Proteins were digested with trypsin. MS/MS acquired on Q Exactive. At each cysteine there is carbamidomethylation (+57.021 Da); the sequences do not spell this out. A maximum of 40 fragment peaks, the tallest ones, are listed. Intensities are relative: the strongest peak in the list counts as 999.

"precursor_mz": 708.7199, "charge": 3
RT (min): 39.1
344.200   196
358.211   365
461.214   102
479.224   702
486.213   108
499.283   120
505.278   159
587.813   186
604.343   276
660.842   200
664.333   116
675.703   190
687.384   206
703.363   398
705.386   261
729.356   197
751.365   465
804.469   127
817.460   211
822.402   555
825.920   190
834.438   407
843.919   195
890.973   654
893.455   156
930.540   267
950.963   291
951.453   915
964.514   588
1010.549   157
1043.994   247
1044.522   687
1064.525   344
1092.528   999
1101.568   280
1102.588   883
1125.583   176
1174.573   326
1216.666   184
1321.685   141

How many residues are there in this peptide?
Its length is 19 residues.

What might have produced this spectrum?
VPFLFTVKQLEASGKPESF, probability 99%

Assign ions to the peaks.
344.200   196 b3
358.211   365 int PFL
461.214   102 ?
479.224   702 ?
486.213   108 ?
499.283   120 ?
505.278   159 ?
587.813   186 ?
604.343   276 b5
660.842   200 y12(2+)
664.333   116 y6
675.703   190 ?
687.384   206 b12(2+)
703.363   398 ?
705.386   261 b6
729.356   197 ?
751.365   465 y7
804.469   127 b7
817.460   211 ?
822.402   555 y8
825.920   190 y15-NH3(2+)
834.438   407 y15(2+)
843.919   195 ?
890.973   654 y16(2+)
893.455   156 ?
930.540   267 ?
950.963   291 ?
951.453   915 y9
964.514   588 y17(2+)
1010.549   157 ?
1043.994   247 ?
1044.522   687 ?
1064.525   344 y10
1092.528   999 ?
1101.568   280 ?
1102.588   883 ?
1125.583   176 ?
1174.573   326 y11-H2O
1216.666   184 ?
1321.685   141 ?